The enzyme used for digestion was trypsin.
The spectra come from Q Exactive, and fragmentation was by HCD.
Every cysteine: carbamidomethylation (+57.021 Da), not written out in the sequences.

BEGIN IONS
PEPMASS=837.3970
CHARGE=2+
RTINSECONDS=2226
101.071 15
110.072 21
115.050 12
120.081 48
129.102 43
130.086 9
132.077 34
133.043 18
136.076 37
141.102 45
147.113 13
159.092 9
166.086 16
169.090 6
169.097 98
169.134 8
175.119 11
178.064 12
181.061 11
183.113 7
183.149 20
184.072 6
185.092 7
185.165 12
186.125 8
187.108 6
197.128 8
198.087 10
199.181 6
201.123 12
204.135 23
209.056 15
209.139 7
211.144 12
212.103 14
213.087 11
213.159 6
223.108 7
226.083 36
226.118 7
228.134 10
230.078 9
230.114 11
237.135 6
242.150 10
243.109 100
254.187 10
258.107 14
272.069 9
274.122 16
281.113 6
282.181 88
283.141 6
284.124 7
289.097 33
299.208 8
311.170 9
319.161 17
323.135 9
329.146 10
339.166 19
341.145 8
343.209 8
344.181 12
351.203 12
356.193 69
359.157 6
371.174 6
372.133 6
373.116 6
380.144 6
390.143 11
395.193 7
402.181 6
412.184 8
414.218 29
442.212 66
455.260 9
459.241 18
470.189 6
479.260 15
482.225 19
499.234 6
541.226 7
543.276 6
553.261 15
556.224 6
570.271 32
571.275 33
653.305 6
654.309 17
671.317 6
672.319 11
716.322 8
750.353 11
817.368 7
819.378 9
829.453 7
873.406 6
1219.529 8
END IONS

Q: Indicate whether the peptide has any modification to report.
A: No modifications to list.

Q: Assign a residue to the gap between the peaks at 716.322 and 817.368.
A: Gap: 101.046 | Match: threonine (T) | Residue mass: 101.048

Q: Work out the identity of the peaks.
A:
147.11	y1 +K
204.14	y2 +G
319.16	y3 +D
482.23	y4 +Y
553.26	y5 +A
716.32	y6 +Y
817.37	y7 +T
1219.53	y10 +LCE
243.11	b2 +NQ
356.19	b3 +L
455.26	b4 +V
129.10	y1-H2O
130.09	y1-NH3
186.13	y2-H2O
187.11	y2-NH3
226.08	b2-NH3
339.17	b3-NH3
101.07	imm(Q)
133.04	imm(C(cam))
136.08	imm(Y)

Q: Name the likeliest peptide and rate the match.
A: NQLVLCETYAYDGK
How sure: very high, 99%

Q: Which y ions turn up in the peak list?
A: y1, y2, y3, y4, y5, y6, y7 and y10.

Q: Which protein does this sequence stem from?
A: Glutamine synthetase (A0A1I8GI57), residues 93 to 106; number of other genes with the same peptide: 1.

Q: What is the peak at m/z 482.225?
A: Peak m/z 482.225 -> y4: the last 4 residues (YDGK), charge 1+.

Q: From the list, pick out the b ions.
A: b2, b3 and b4.